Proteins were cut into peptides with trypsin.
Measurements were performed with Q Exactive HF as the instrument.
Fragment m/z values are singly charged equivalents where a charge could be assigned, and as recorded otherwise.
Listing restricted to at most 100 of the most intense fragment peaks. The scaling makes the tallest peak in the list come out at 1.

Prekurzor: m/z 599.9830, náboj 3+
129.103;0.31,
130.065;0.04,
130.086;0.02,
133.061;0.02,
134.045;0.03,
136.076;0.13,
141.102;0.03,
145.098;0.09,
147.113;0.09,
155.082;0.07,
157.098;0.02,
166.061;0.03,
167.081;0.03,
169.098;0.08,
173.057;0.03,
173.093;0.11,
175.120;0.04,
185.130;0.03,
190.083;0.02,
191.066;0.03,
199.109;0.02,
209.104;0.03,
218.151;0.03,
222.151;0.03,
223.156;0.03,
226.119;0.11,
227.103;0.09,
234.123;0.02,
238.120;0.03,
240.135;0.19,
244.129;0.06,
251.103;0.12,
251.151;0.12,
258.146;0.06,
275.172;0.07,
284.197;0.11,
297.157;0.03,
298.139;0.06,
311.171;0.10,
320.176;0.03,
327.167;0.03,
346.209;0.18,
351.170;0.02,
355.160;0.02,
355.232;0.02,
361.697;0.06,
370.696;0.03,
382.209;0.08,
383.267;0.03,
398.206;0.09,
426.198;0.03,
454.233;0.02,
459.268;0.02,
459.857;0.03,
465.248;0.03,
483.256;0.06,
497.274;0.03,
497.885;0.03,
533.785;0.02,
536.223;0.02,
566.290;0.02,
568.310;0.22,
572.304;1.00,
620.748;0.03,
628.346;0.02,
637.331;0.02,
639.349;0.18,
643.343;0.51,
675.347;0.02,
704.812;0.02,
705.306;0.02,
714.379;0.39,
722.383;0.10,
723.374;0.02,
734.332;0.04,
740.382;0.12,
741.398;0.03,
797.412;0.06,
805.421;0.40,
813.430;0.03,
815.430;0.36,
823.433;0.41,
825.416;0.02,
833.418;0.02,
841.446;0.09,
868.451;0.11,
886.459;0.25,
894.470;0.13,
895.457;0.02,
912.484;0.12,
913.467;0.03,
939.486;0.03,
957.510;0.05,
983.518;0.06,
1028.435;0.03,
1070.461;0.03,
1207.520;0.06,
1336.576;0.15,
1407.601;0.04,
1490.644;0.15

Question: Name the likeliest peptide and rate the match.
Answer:
* KEPAAAATTAATAAPEAGAK (confident)

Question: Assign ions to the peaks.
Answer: 129.103 [y1-H2O], 130.086 [y1-NH3], 145.098 [AT-CO internal], 147.113 [y1], 155.082 [AT-H2O internal], 169.098 [b3-H2O^2], 173.093 [AT internal], 199.109 [EP-CO internal], 218.151 [y2], 226.119 [AAT-H2O internal], 227.103 [EP internal], 240.135 [b2-H2O], 244.129 [AAT internal], 258.146 [b2], 275.172 [y3], 298.139 [EPA internal], 311.171 [b7-H2O^2], 320.176 [b7^2], 346.209 [y4], 355.160 [PEAG internal], 361.697 [b8-H2O^2], 370.696 [b8^2], 382.209 [PAAAA internal], 426.198 [PEAGA internal], 483.256 [b11-H2O^2], 497.274 [b5], 533.785 [b12-H2O^2], 568.310 [b6], 572.304 [y6], 639.349 [b7], 643.343 [y7], 714.379 [y8], 722.383 [y17^2], 723.374 [b8-NH3], 797.412 [y9-H2O], 815.430 [y9], 823.433 [b9-H2O], 841.446 [b9], 868.451 [y10-H2O], 886.459 [y10], 894.470 [b10-H2O], 895.457 [b10-NH3], 912.484 [b10], 939.486 [y11-H2O], 957.510 [y11], 983.518 [b11]